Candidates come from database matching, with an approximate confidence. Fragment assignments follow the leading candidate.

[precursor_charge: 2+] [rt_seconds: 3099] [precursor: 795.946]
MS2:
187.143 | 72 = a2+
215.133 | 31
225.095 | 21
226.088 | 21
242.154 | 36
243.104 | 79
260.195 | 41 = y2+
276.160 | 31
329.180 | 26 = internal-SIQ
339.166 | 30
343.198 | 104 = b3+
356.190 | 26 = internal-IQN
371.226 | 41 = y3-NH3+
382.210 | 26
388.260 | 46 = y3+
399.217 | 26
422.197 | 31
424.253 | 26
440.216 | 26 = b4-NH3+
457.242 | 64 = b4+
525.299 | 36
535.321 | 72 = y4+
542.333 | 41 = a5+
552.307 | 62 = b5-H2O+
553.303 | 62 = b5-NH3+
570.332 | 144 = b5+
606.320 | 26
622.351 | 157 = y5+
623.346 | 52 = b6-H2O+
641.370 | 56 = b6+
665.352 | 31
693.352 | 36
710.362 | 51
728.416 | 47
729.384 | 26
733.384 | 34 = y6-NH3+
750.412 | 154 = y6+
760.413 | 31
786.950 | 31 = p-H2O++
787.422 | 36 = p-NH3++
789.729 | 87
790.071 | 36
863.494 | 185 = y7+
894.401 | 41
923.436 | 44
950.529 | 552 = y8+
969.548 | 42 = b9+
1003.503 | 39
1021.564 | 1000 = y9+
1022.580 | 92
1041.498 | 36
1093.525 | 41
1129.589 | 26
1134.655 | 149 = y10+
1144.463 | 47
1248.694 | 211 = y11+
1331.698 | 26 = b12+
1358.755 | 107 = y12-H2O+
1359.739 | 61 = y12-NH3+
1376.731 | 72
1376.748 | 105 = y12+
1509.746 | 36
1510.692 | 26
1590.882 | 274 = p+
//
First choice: TIQNLASIQSFQIK
Estimated confidence: 99%
Other contenders: none close
PTMs: none
Chemical formula: C71H119N19O22
Explained intensity: 76%
Measured neutral mass: 1589.877 Da
Order not fixed by the main ion series: T1-I2, I13-K14

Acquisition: Proteins were subjected to digestion with trypsin.